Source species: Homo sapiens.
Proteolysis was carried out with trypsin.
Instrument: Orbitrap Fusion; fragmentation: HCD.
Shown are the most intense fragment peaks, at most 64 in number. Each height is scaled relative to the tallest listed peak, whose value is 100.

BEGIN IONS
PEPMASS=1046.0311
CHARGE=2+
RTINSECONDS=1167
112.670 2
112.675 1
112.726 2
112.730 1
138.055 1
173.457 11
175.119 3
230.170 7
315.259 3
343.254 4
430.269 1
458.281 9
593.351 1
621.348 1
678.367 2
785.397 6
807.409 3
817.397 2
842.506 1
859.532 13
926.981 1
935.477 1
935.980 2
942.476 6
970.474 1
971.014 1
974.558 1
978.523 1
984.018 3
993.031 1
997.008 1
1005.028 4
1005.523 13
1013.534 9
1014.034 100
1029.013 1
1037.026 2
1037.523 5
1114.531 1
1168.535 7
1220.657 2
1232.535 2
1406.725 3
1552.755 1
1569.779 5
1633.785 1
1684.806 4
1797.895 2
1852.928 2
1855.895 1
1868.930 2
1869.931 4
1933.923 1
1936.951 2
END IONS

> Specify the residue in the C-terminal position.
Residue: arginine (R).

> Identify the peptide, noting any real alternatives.
[TMT6plex]-IDYGEYM[Oxidation]DK[TMT6plex]NNVR (near certain, 99%)

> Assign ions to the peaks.
1014.034 [parent-CH4SO 2+] | 859.532 [y5] | 458.281 [b2] | 1168.535 [b8-CH4SO] | 230.170 [whole tag] | 785.397 [y11-CH4SO 2+] | 942.476 [a6] | 1569.779 [y11-CH4SO] | 1037.523 [parent-NH3 2+] | 1684.806 [y12-CH4SO] | 343.254 [b1] | 315.259 [a1] | 807.409 [b5] | 1406.725 [y10-CH4SO] | 175.119 [y1] | 1232.535 [b8] | 1037.026 [parent-H2O 2+] | 1220.657 [y8-CH4SO] | 817.397 [y11 2+] | 678.367 [b4] | 970.474 [b6] | 621.348 [b3] | 842.506 [y5-NH3] | 974.558 [y6] | 1633.785 [y11] | 593.351 [a3]

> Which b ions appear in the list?
b1, b2, b3, b4, b5, b6 and b8.

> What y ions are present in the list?
y1, y5, y6 and y11.

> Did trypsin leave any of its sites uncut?
The peptide has 1, after K9.

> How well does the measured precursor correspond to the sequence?
Expected m/z 1046.0327; deviation -1.5 ppm.